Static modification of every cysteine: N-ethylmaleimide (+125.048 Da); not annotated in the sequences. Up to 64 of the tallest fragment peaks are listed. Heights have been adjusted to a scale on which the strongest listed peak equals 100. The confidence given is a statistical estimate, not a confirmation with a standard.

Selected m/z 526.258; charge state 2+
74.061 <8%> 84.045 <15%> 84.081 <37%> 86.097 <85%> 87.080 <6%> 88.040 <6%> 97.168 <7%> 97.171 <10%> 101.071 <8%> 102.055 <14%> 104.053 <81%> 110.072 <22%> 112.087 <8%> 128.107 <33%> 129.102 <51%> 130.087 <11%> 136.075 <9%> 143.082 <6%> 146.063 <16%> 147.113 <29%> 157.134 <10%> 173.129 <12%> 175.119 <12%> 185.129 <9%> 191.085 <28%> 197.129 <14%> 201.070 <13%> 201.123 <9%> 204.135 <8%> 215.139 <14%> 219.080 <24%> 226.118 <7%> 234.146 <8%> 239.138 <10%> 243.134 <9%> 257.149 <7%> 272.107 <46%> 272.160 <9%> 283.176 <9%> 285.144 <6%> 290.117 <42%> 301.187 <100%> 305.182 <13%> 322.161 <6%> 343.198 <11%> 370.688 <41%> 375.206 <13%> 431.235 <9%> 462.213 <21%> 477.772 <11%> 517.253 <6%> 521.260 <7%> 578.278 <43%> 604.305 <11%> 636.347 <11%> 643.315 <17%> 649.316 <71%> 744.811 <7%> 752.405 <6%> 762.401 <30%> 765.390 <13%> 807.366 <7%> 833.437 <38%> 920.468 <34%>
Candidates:
- MSALAGTDASK (prob. 0.99)
Chemical formula: C42H74N12O17S
Intensity explained: 58%
Bond coverage: 9 of 10
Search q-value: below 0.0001
What each peak is:
m/z 147.11: y1
m/z 234.15: y2
m/z 305.18: y3
m/z 521.26: y5
m/z 578.28: y6
m/z 649.32: y7
m/z 762.40: y8
m/z 833.44: y9
m/z 920.47: y10
m/z 219.08: b2
m/z 290.12: b3
m/z 129.10: y1-18
m/z 130.09: y1-17
m/z 201.07: b2-18
m/z 272.11: b3-18
m/z 191.09: a2
m/z 517.25: precursor-18^2
m/z 157.13: internal-AL-28
m/z 185.13: internal-AL
m/z 272.16: internal-SAL
m/z 343.20: internal-SALA
m/z 74.06: immonium T
m/z 84.08: immonium K-17
m/z 86.10: immonium L/I
m/z 88.04: immonium D
m/z 104.05: immonium M

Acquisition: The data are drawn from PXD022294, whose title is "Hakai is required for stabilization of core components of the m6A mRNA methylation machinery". Source species: Drosophila melanogaster. Recorded for this sample: strain: S2R+; material: cells; genotype: control knockdown (lacZ dsRNA). Proteolysis was carried out with trypsin. Recorded with HCD fragmentation (instrument: Q Exactive Plus).